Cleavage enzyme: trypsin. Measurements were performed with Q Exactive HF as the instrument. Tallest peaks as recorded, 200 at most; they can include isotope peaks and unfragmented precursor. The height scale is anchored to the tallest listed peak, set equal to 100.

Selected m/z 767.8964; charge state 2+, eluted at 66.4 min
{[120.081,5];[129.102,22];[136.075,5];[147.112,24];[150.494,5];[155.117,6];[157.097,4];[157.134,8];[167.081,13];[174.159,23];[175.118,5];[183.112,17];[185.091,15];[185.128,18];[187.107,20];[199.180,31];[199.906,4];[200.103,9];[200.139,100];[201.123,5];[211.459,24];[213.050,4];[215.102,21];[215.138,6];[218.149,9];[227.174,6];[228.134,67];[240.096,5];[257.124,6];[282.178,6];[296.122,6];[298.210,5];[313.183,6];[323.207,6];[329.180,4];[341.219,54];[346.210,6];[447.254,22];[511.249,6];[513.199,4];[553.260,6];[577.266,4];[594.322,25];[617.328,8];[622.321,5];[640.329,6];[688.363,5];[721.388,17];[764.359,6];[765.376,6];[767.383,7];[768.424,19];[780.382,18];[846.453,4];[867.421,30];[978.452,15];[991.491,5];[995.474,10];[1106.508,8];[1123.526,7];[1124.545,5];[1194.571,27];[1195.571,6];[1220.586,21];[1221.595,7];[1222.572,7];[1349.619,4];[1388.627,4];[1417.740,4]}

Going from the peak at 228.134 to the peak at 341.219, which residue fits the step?
The separation is 113.085, consistent with leucine or isoleucine (L/I) at residue mass 113.084.

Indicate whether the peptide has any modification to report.
No, none.

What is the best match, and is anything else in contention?
1) NLLAQQSGEFTQAK, probability 0.99

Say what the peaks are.
120.081,immonium F
129.102,y1-H2O
147.112,y1
157.134,int. LA-CO
185.128,int. LA
199.180,int. LL-CO
200.103,int. AQ
200.139,a2
201.123,y2-NH3
218.149,y2
227.174,int. LL
228.134,b2
257.124,int. QQ
298.210,int. LLA
313.183,int. LAQ
323.207,b3-H2O
329.180,y3-NH3
341.219,b3
346.210,y3
447.254,y4
553.260,y10-H2O 2+
594.322,y5
780.382,y7
867.421,y8
978.452,y9-NH3
995.474,y9
1106.508,y10-NH3
1123.526,y10
1194.571,y11
1195.571,y11 isotope

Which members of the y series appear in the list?
y1, y2, y3, y4, y5, y7, y8, y9, y10 and y11.